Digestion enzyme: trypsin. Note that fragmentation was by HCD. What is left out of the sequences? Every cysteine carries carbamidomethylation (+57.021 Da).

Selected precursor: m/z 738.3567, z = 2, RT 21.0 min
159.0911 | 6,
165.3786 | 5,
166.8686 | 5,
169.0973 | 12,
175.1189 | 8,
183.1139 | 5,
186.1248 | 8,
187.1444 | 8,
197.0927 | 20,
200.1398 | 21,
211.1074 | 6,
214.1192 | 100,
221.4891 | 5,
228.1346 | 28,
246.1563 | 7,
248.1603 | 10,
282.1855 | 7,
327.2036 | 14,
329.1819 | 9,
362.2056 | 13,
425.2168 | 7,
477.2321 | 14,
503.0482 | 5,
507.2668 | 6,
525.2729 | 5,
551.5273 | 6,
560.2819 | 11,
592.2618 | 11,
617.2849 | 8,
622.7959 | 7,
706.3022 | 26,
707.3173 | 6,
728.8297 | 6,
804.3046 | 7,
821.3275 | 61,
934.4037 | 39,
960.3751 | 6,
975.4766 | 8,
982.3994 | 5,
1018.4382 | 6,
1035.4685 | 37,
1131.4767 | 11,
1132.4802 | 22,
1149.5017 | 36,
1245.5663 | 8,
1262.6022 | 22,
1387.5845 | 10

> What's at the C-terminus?
K (lysine).

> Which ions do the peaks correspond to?
248.1603,y2 +TK
362.2056,y3 +N
477.2321,y4 +D
592.2618,y5 +D
706.3022,y6 +N
821.3275,y7 +D
934.4037,y8 +I
1035.4685,y9 +T
1149.5017,y10 +N
1262.6022,y11 +L
214.1192,b2 +VN
327.2036,b3 +L
804.3046,y7-NH3
1018.4382,y9-NH3
1131.4767,y10-H2O
1132.4802,y10-NH3
1245.5663,y11-NH3
622.7959,y11-H2O++
197.0927,b2-NH3
525.2729,b5-NH3
186.1248,a2
200.1398,int. NL-CO
228.1346,int. NL
329.1819,int. LNT

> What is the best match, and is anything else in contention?
VNLNTIDNDDNTK (99%)

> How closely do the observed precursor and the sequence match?
Calculated m/z: 738.3523; error: +6.0 ppm.

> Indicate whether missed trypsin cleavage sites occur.
Zero.

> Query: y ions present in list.
y2, y3, y4, y5, y6, y7, y8, y9, y10 and y11.

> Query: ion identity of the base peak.
The peak at m/z 214.1192 is b2: the first 2 residues (VN), charge 1+.